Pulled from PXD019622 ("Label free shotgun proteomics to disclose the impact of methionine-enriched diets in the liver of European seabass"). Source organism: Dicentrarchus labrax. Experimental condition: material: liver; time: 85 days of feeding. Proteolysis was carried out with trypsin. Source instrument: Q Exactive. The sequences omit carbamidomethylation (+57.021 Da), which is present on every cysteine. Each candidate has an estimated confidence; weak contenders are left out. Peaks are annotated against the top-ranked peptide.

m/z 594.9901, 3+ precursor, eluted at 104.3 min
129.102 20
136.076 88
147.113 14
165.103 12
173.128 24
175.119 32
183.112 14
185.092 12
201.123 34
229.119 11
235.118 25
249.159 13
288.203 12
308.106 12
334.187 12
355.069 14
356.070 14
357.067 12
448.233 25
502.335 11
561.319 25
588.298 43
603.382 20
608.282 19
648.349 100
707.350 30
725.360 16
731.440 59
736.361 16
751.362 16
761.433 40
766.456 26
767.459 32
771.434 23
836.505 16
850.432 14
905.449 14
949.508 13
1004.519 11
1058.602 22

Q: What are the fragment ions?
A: [(175.119, "y1 +R"), (288.203, "y2 +L"), (448.233, "y3 +C"), (561.319, "y4 +I"), (648.349, "y5 +S"), (761.433, "y6 +I"), (1058.602, "y9 +PTV"), (229.119, "b2 +EV"), (725.360, "b6"), (608.282, "b5-H2O"), (707.350, "b6-H2O"), (905.449, "b8-H2O"), (1004.519, "b9-H2O"), (201.123, "a2"), (235.118, "int(PH)"), (334.187, "int(PHV)"), (136.076, "immonium Y")]

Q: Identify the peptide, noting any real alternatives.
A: EVYPHVPTVISICLR
Estimated confidence: 99%

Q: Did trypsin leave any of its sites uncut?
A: None.

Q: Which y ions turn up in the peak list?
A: y1, y2, y3, y4, y5, y6 and y9.

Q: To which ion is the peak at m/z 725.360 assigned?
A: Assignment for m/z 725.360: b6, i.e. the first 6 residues (EVYPHV), charge 1+.